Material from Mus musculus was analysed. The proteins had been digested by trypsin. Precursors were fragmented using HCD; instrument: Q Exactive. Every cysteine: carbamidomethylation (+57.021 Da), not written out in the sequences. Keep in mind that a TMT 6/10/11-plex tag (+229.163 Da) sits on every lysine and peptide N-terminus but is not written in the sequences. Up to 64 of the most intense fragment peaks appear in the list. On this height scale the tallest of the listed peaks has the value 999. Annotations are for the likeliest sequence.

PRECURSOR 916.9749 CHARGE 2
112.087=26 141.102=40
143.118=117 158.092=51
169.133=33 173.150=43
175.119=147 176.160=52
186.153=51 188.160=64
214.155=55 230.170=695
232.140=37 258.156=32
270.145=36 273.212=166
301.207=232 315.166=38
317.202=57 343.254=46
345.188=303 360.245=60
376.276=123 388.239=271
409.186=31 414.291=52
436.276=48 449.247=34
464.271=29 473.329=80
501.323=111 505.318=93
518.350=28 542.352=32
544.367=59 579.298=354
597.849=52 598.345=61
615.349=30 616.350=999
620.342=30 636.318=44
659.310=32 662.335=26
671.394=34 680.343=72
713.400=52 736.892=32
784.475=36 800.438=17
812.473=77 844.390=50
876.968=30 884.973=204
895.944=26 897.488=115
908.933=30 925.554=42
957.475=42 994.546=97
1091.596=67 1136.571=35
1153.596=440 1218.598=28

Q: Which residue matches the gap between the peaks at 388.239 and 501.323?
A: The spacing comes out at 113.084. That corresponds to leucine or isoleucine (L/I), residue mass 113.084.

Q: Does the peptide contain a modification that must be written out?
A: The answer is yes: oxidation on M14.

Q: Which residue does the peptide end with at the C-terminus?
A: Arginine (R)

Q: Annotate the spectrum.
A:
  175.119 y_1 +R
  409.186 y_3 +SM(ox)
  301.207 b_1 +A
  388.239 b_2 +S
  501.323 b_3 +L
  616.350 b_4 +D
  713.400 b_5 +P
  812.473 b_6 +V
  925.554 b_7 +L
  158.092 y_1-NH3
  258.156 y_2-CH4SO
  345.188 y_3-CH4SO
  659.310 y_6-CH4SO
  844.390 y_8-CH4SO
  957.475 y_9-CH4SO
  1153.596 y_11-CH4SO
  598.345 b_4-H2O
  273.212 a_1
  360.245 a_2
  473.329 a_3
  784.475 a_6
  884.973 p-CH4SO++
  112.087 immonium R-NH3
  230.170 tag ion

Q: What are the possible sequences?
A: ASLDPVLGQAQDSM(ox)R
Match probability: 0.99
Other candidates: n/a

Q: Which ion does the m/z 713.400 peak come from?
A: m/z 713.400 is b_5: the first 5 residues (ASLDP), charge 1+.

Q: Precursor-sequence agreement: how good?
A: +2.8 ppm, based on a calculated m/z of 916.9723.

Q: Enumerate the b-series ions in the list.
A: b1, b2, b3, b4, b5, b6 and b7.